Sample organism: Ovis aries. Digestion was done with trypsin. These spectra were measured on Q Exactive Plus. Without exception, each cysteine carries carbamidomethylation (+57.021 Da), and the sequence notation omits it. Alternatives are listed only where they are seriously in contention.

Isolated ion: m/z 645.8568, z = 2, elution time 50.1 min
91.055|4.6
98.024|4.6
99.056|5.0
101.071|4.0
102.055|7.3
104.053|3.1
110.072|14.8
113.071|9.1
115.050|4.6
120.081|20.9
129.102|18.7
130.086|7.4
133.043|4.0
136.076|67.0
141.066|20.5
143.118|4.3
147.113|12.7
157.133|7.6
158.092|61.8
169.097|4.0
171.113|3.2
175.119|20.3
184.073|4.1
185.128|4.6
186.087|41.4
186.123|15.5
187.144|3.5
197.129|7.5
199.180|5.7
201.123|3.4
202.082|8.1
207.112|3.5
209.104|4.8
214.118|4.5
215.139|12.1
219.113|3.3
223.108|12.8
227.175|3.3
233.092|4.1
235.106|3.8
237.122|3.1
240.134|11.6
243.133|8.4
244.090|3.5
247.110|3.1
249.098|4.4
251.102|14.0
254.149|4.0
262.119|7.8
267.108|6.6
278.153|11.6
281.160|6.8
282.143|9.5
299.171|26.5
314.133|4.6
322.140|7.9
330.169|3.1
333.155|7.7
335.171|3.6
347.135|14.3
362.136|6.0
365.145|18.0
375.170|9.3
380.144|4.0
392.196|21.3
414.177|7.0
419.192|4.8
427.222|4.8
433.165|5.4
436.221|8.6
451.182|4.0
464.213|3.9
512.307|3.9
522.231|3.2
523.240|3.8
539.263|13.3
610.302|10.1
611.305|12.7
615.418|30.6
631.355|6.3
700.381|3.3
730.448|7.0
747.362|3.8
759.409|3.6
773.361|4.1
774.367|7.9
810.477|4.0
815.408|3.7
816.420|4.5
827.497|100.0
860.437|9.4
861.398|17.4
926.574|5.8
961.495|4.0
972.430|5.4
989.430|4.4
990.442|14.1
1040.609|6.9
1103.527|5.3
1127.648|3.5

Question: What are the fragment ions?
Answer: {"imm. Y": 136.076, "y(1)-NH3+": 158.092, "y(1)+": 175.119, "a(2)+": 223.108, "b(2)-H2O+": 233.092, "b(2)+": 251.102, "internal PDT": 314.133, "internal DTL": 330.169, "b(3)-H2O+": 347.135, "b(3)+": 365.145, "internal PDTL": 427.222, "a(4)+": 436.221, "b(4)+": 464.213, "y(5)+": 615.418, "y(6)+": 730.448, "y(7)-NH3+": 810.477, "y(7)+": 827.497, "y(8)+": 926.574, "y(9)+": 1040.609, "y(10)+": 1127.648}

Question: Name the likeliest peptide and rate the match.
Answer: YSNVPDTLLLR
Assignment confidence: high

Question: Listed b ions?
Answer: b2, b3 and b4.

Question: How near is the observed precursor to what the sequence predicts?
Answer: The deviation from the calculated m/z of 645.8563 is +0.8 ppm.

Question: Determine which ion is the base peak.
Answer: The peak at m/z 827.497 is the ion y(7)+, which here means the last 7 residues (PDTLLLR), charge 1+.